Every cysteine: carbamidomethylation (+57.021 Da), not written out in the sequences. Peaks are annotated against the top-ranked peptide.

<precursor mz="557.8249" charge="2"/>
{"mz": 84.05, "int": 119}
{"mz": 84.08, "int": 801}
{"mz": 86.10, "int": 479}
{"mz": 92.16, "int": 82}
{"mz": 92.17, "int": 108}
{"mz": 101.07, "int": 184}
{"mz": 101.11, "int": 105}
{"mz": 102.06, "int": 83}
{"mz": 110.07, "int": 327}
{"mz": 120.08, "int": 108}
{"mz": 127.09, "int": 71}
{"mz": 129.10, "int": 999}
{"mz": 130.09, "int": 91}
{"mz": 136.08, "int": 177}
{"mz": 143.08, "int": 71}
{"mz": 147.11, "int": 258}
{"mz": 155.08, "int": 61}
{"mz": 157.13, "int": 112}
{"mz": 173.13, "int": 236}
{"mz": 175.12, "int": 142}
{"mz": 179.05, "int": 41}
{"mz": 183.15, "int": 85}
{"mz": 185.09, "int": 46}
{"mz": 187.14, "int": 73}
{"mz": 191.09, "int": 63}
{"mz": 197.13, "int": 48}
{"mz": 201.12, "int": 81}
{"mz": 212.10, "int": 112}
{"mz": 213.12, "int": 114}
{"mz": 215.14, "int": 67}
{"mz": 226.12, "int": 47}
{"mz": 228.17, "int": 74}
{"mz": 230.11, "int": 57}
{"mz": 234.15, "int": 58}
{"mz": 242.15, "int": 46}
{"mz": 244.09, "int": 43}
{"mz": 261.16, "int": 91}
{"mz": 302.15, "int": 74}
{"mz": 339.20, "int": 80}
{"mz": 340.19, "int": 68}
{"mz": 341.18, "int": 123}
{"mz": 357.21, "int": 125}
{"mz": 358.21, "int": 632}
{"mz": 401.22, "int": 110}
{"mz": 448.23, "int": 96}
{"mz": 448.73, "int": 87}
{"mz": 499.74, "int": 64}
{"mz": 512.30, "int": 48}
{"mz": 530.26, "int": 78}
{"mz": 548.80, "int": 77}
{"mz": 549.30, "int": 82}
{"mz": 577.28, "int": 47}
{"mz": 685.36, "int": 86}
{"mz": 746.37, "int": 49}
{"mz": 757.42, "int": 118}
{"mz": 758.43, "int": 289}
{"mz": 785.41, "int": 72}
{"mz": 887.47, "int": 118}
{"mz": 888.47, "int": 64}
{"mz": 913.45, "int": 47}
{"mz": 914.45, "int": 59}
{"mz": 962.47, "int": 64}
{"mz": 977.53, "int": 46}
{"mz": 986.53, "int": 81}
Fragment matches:
  147.11 y1
  261.16 y2
  358.21 y3
  758.43 y7
  887.47 y8
  986.53 y9
  228.17 b2
  357.21 b3
  757.42 b7
  129.10 y1-H2O
  130.09 y1-NH3
  341.18 y3-NH3
  339.20 b3-H2O
  340.19 b3-NH3
  101.11 a1
  549.30 prec-NH3^2
  302.15 internal-PGF
  401.22 internal-PGFV
  84.05 immonium E-H2O
  84.08 immonium K-NH3
  102.06 immonium E
  120.08 immonium F
Proposed sequence: KVEPGFVPNK (high)
Mods: none
Chemical formula: C52H83N13O14
Calculated mass: 1113.6182 Da
Matched intensity: 54%
From protein: Serine/threonine-protein kinase 32C (Stk32c, Q8QZV4)
Location: 366-375
Organism: Mus musculus
Measured neutral mass: 1113.635 Da

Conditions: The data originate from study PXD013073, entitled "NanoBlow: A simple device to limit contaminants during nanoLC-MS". Source species: Mus musculus. Recorded for this sample: material: brain tryptic digest; dose: 100 ng peptide injected. Protease: trypsin. Instrument = Q Exactive; fragmentation = HCD.